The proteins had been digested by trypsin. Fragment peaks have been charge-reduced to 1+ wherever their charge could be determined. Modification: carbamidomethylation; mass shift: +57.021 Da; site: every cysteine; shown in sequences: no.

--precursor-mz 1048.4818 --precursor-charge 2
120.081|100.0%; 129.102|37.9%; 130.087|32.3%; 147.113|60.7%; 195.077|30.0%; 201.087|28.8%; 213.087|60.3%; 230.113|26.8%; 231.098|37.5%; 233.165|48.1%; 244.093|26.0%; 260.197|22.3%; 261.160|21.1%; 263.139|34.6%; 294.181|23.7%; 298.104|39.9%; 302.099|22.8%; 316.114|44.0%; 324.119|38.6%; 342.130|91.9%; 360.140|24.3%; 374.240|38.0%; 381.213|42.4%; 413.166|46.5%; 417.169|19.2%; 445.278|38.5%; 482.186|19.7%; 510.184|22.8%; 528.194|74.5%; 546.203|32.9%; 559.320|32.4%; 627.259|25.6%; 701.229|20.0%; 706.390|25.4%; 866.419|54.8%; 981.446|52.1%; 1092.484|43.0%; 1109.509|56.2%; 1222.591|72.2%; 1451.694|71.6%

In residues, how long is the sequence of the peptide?
The peptide has 18 residues.

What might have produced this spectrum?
{"ETEADVTQLQDCFNANLK": 0.99}

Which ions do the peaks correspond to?
Imm-F at 120.08, b3-H2O at 342.13, b5-H2O at 528.19, y10 at 1222.59, y12 at 1451.69, y1 at 147.11, b2-H2O at 213.09, y9 at 1109.51, y7 at 866.42, y8 at 981.45, b4-H2O at 413.17, EAD internal at 316.11, y9-NH3 at 1092.48, EAD-H2O internal at 298.10, y4 at 445.28, y3 at 374.24, y1-H2O at 129.10, b2 at 231.10, b5 at 546.20, y5 at 559.32, y1-NH3 at 130.09, EA internal at 201.09, TQ internal at 230.11, QD internal at 244.09, b6-H2O at 627.26, y6 at 706.39, b3 at 360.14, y2 at 260.20

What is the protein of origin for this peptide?
polyribonucleotide nucleotidyltransferase (LOC118275858, A0A9R0DPT2, Spodoptera frugiperda), residues 311 to 328; number of other genes with the same peptide: 1.